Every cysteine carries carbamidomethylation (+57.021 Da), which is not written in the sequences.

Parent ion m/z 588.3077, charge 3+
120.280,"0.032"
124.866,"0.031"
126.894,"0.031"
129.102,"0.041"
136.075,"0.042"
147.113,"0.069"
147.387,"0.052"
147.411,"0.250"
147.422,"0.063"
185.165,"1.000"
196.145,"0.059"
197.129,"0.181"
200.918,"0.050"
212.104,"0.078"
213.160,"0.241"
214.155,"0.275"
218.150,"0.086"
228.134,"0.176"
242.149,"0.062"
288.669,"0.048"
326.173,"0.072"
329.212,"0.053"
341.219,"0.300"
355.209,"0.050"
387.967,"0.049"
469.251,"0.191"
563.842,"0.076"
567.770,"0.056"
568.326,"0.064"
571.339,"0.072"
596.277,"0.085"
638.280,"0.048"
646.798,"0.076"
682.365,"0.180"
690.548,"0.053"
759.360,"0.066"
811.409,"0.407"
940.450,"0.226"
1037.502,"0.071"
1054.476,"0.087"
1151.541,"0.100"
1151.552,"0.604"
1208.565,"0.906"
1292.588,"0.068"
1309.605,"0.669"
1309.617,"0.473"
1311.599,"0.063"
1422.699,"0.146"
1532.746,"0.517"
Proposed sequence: LVQITGPNEENVNHAK
Confidence: 99%
Mods: none; Error: +0.2 ppm; Backbone bonds with an ion: 13 of 15; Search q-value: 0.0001; Residues whose order the peaks leave open: L1-V2, P7-N8
Fragment ions: {"y(1)-H2O": 129.102, "y(1)": 147.113, "a(2)": 185.165, "internal PN": 212.104, "b(2)": 213.160, "internal QI-CO": 214.155, "y(2)": 218.150, "internal VQ": 228.134, "internal QI": 242.149, "b(3)": 341.219, "y(3)": 355.209, "y(4)": 469.251, "y(5)": 568.326, "y(11)-NH3++": 596.277, "y(12)-NH3++": 646.798, "y(6)": 682.365, "y(7)": 811.409, "y(8)": 940.450, "y(10)": 1151.541, "y(11)": 1208.565, "y(12)-NH3": 1292.588, "y(12)": 1309.617, "y(13)": 1422.699, "y(14)-H2O": 1532.746}

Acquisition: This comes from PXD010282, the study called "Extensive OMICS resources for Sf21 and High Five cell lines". Species listed for the study: Spodoptera frugiperda and Trichoplusia ni. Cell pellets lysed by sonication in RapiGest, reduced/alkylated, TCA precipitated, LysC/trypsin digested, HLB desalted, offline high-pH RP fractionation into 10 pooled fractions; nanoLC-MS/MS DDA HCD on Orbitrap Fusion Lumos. Protease for the digest: trypsin. The peak lists were processed by MaxQuant, which moves fragments of known charge to their 1+ m/z.